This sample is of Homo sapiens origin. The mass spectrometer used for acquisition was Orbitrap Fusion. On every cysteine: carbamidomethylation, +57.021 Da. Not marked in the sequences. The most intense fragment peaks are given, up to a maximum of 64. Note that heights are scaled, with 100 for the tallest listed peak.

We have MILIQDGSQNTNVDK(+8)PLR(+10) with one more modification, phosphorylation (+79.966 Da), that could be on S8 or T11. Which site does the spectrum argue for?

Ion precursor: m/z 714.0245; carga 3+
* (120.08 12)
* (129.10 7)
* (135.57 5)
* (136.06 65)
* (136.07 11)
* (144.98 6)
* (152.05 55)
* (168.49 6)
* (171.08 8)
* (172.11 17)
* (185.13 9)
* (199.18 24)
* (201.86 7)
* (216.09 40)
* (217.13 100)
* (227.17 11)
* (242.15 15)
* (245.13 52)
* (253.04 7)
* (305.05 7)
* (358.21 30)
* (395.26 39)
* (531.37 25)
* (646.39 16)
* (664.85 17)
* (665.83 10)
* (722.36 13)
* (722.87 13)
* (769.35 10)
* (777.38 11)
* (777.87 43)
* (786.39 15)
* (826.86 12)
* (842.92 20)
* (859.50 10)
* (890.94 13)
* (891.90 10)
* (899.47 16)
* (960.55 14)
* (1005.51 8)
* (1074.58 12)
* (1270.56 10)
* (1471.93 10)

The site is S8, and the peptide is written MILIQDGS(ph)QNTNVDK(+8)PLR(+10). y8 at 960.55 and y9 at 1074.58 can be matched with the modification on S8, but not with it on T11.

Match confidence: secure
Matched peaks: {"y1": 185.13, "IL-CO internal": 199.18, "a2": 217.13, "IL internal": 227.17, "IQ internal": 242.15, "b2": 245.13, "b3": 358.21, "y3": 395.26, "y4": 531.37, "y5": 646.39, "y12-H3PO4^2": 664.85, "y13-H3PO4^2": 722.36, "y13-H3PO4^2 isotope": 722.87, "y14-H3PO4^2": 786.39, "y14-NH3^2": 826.86, "y15-H3PO4^2": 842.92, "y7": 859.50, "y15^2": 891.90, "y16-H3PO4^2": 899.47, "y8": 960.55, "y9": 1074.58}